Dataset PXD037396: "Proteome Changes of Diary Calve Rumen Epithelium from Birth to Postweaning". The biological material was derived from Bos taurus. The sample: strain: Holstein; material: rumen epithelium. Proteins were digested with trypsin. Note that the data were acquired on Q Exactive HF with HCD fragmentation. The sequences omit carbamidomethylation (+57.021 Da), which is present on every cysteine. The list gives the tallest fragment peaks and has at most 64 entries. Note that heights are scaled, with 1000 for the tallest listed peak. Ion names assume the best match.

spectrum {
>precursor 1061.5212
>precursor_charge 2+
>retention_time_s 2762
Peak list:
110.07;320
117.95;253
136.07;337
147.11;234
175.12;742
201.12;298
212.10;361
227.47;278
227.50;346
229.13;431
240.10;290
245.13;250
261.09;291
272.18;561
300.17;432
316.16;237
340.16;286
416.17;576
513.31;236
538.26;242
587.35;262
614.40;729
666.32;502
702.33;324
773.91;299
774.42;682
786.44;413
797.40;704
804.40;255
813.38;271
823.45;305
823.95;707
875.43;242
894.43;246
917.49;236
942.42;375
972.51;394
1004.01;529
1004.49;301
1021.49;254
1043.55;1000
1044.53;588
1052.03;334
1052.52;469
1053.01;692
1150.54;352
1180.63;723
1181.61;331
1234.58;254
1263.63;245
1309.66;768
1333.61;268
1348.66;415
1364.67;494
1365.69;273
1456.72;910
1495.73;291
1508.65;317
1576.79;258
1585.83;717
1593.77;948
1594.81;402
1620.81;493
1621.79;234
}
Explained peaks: 175.12 (y1) | 614.40 (y6) | 786.44 (y8) | 972.51 (y9) | 1043.55 (y10) | 1180.63 (y11) | 1309.66 (y12) | 1456.72 (y13) | 1593.77 (y14) | 797.40 (y14²⁺) | 1004.01 (y19²⁺) | 416.17 (b5) | 666.32 (b7) | 813.38 (b8) | 942.42 (b9) | 1150.54 (b11) | 1508.65 (b14) | 1576.79 (y14-NH3) | 1052.52 (p-H2O²⁺) | 1053.01 (p-NH3²⁺) | 110.07 (H immonium)
Best hit: DGTAAIHFEHAWGDGVAVLR, 99%
Mods: none
Molecular formula: C95H140N28O28
Matched intensity: 45%
Cleavages seen: 11 of 19
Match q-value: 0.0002
Species: Bos taurus
Measured neutral mass: 2121.028 Da
Residues the ladder does not order: G2-A5, G13-D14, G15-L19